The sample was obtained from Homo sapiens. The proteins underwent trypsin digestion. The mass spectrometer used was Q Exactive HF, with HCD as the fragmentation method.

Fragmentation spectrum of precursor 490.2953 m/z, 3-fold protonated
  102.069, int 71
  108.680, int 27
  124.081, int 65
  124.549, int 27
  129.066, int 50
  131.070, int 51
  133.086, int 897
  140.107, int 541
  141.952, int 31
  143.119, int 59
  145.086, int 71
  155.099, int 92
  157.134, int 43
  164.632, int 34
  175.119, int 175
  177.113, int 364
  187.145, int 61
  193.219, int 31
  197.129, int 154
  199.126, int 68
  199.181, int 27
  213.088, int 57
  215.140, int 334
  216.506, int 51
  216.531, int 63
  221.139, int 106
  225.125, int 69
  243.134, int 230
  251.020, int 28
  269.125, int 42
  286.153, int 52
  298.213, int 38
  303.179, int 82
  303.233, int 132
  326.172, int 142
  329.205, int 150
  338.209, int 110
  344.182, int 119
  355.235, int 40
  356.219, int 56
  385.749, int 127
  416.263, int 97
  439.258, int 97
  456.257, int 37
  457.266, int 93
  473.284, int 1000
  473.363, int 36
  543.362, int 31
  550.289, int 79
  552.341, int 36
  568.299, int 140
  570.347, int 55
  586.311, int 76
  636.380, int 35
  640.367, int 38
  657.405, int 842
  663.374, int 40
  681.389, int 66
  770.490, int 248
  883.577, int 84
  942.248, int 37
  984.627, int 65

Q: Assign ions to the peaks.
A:
175.119	y(1)
215.140	a(2)
225.125	b(2)-H2O
243.134	b(2)
286.153	y(2)-NH3
298.213	internal-IK(prop)
303.179	y(2)
326.172	internal-LET-H2O
329.205	y(5)++
338.209	b(3)-H2O
344.182	internal-LET
355.235	internal-IK(prop)G
356.219	b(3)
385.749	y(6)++
416.263	y(3)
456.257	y(4)-NH3
457.266	internal-ILET
473.284	y(4)
568.299	b(5)-H2O
586.311	b(5)
657.405	y(5)
681.389	b(6)-H2O
770.490	y(6)
883.577	y(7)
984.627	y(8)

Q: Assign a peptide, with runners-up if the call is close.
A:
1) EILETLIK(prop)GLQR, 0.90